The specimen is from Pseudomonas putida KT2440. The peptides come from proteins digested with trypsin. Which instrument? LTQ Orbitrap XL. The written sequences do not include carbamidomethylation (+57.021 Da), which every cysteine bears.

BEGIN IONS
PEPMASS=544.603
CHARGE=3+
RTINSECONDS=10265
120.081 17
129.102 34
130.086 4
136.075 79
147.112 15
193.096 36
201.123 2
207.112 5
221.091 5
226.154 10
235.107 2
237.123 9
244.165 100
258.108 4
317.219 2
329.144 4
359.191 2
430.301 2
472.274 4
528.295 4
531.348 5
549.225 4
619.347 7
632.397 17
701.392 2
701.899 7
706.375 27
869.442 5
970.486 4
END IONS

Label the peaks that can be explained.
[(147.112, "y(1)"), (244.165, "y(2)"), (359.191, "y(3)"), (472.274, "y(4)"), (619.347, "y(5)"), (706.375, "y(6)"), (869.442, "y(7)"), (970.486, "y(8)"), (221.091, "b(2)"), (549.225, "b(5)"), (129.102, "y(1)-H2O"), (130.086, "y(1)-NH3"), (226.154, "y(2)-H2O"), (193.096, "a(2)"), (207.112, "internal SF-CO"), (235.107, "internal SF"), (258.108, "internal QE"), (329.144, "internal QEA"), (120.081, "immonium F"), (136.075, "immonium Y")]

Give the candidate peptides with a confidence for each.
{"GYQEAITYSFIDPK": "99%"}